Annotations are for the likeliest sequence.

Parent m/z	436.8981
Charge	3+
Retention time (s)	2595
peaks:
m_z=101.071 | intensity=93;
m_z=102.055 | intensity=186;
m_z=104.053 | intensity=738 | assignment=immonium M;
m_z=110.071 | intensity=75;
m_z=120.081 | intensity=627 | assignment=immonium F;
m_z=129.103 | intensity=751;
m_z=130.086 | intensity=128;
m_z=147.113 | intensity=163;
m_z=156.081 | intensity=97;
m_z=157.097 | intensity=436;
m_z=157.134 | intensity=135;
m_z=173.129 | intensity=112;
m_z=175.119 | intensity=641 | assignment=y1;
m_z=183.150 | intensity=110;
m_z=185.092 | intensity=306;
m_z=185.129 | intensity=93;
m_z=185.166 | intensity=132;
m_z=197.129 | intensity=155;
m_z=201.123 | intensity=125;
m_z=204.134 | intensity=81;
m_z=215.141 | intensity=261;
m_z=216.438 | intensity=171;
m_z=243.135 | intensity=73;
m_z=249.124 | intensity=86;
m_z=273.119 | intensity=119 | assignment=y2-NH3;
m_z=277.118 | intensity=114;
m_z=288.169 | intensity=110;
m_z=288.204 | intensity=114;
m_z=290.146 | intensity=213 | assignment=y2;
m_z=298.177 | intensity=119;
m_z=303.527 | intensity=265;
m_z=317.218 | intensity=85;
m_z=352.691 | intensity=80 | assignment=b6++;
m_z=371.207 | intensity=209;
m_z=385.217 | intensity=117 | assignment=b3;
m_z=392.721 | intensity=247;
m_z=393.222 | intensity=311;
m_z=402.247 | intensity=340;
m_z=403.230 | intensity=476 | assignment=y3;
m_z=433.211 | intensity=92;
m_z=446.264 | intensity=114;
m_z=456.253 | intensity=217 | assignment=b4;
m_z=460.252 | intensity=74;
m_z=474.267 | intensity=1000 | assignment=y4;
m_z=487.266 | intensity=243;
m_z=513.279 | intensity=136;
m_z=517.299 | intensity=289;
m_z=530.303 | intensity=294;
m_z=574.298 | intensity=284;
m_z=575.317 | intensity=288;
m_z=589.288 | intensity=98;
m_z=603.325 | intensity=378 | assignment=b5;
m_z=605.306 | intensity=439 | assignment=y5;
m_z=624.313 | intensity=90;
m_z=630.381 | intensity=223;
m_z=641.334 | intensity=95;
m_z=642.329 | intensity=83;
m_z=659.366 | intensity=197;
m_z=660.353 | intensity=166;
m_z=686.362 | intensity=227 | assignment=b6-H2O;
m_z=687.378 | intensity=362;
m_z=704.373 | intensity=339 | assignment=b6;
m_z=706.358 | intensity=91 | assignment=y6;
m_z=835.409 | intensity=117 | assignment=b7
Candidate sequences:
1. VRQ[+0.9840]AFTMAIDR [confident]
PTMs: deamidation on Q3 | Chemical formula: C56H93N17O17S | Precursor error: +5.2 ppm | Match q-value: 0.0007 | Observed mass: 1307.672 Da

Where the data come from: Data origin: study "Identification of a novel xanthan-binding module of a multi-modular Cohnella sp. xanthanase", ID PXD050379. Sample source (organism): Cohnella sp. Protein digestion was performed with trypsin. Tandem mass spectra were obtained on Q Exactive HF by means of HCD fragmentation.